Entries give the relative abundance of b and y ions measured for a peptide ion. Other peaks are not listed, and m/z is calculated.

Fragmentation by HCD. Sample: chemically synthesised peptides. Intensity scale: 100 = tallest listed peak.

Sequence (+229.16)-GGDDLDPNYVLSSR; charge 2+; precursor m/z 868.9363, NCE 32
[175.119,9] = y(1)
[262.151,2] = y(2)
[287.192,4] = b(1)
[344.213,2] = b(2)
[349.183,3] = y(3)
[459.240,20] = b(3)
[462.267,4] = y(4)
[561.336,2] = y(5)
[574.267,31] = b(4)
[687.351,6] = b(5)
[724.399,2] = y(6)
[802.378,91] = b(6)
[935.495,100] = y(8)
[1013.474,7] = b(8)
[1050.521,2] = y(9)
[1163.605,6] = y(10)
[1176.537,3] = b(9)
[1275.605,2] = b(10)
[1278.632,5] = y(11)
[1388.690,1] = b(11)
[1562.754,1] = b(13)

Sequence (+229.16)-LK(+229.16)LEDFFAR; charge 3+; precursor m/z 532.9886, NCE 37
[175.119,38] = y(1)
[246.156,3] = y(2)
[343.254,7] = b(1)
[350.760,11] = b(2)^2
[393.224,3] = y(3)
[407.302,6] = b(3)^2
[471.823,11] = b(4)^2
[529.337,100] = b(5)^2
[540.293,45] = y(4)
[602.871,41] = b(6)^2
[627.856,11] = y(8)^2
[655.320,8] = y(5)
[676.405,22] = b(7)^2
[711.924,15] = b(8)^2
[784.362,4] = y(6)
[897.446,5] = y(7)

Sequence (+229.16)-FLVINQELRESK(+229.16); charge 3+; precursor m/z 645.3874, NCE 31
[374.729,4] = y(4)^2
[376.276,12] = y(1)
[377.239,29] = b(1)
[431.271,100] = y(5)^2
[463.308,23] = y(2)
[490.323,22] = b(2)
[495.793,3] = y(6)^2
[559.822,5] = y(7)^2
[589.391,40] = b(3)
[592.350,30] = y(3)
[616.843,11] = y(8)^2
[671.906,16] = b(9)^2
[673.385,25] = y(9)^2
[702.475,31] = b(4)
[722.920,36] = y(10)^2
[736.427,8] = b(10)^2
[779.462,63] = y(11)^2
[816.518,14] = b(5)
[944.577,9] = b(6)
[1073.619,41] = b(7)
[1186.703,3] = b(8)
[1232.680,2] = y(8)
[1345.764,2] = y(9)

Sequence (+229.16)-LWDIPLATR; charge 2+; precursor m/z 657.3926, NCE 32
[175.119,24] = y(1)
[276.167,3] = y(2)
[343.254,34] = b(1)
[347.204,2] = y(3)
[460.288,1] = y(4)
[529.334,8] = b(2)
[557.341,17] = y(5)
[644.361,100] = b(3)
[670.425,94] = y(6)
[757.445,34] = b(4)
[785.452,11] = y(7)
[854.497,2] = b(5)
[967.581,8] = b(6)
[971.531,26] = y(8)
[1038.619,6] = b(7)
[1139.666,5] = b(8)

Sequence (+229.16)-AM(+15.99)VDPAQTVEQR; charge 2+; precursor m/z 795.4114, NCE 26
[175.119,6] = y(1)
[301.207,12] = b(1)
[303.178,24] = y(2)
[662.338,76] = b(4)
[928.485,100] = y(8)
[1287.645,12] = b(10)

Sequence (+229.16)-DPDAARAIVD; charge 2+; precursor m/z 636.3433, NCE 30
[233.113,7] = y(2)
[345.197,100] = b(1)
[346.197,11] = y(3)
[428.230,19] = b(6)^2
[463.748,8] = b(7)^2
[464.248,4] = y(9)^2
[520.290,34] = b(8)^2
[557.277,50] = b(3)
[569.825,84] = b(9)^2
[573.336,2] = y(5)
[628.314,7] = b(4)
[644.373,2] = y(6)
[699.351,3] = b(5)
[715.410,42] = y(7)
[830.437,1] = y(8)
[927.489,52] = y(9)